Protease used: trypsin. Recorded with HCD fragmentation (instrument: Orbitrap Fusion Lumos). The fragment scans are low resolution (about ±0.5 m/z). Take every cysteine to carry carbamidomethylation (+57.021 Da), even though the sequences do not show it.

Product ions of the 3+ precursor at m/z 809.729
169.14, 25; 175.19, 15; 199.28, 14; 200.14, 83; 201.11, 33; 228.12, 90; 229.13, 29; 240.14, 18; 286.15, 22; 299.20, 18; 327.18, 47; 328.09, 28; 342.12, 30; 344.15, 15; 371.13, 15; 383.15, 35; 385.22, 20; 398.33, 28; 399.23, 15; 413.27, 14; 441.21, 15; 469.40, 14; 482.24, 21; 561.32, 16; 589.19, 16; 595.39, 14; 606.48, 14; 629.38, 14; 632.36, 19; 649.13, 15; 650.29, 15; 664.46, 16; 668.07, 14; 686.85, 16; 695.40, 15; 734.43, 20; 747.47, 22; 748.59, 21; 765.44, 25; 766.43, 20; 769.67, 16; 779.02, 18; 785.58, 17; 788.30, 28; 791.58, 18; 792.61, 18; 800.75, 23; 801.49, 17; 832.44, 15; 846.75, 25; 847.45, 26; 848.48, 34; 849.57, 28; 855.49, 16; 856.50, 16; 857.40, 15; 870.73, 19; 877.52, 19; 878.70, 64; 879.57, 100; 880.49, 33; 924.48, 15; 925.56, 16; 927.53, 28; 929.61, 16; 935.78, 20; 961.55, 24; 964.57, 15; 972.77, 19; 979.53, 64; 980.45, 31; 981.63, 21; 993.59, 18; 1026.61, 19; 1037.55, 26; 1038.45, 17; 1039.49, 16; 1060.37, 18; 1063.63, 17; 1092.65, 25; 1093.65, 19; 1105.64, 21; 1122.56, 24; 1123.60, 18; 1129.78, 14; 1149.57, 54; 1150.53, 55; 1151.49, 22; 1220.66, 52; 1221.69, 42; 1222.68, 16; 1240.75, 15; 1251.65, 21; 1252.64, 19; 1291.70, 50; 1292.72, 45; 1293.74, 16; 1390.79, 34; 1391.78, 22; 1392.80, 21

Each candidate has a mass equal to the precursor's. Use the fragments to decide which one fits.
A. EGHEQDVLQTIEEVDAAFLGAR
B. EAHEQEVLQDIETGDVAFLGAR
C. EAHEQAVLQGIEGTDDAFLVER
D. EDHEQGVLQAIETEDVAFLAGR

EAHEQAVLQGIEGTDDAFLVER, candidate C. Matches (b and y ions) = 5 for A, 8 for B, 17 for C and 7 for D.

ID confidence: near certain, 99%
Peak labels: 175.19 y1 | 383.15 b7(2+) | 589.19 b11(2+) | 595.39 b5 | 734.43 y6 | 747.47 b7-H2O | 765.44 b7 | 847.45 b16(2+) | 878.70 b8 | 964.57 y8 | 1063.63 b10 | 1122.56 y10 | 1123.60 y10 13C | 1149.57 y21(2+) | 1251.65 y11 | 1252.64 y11 13C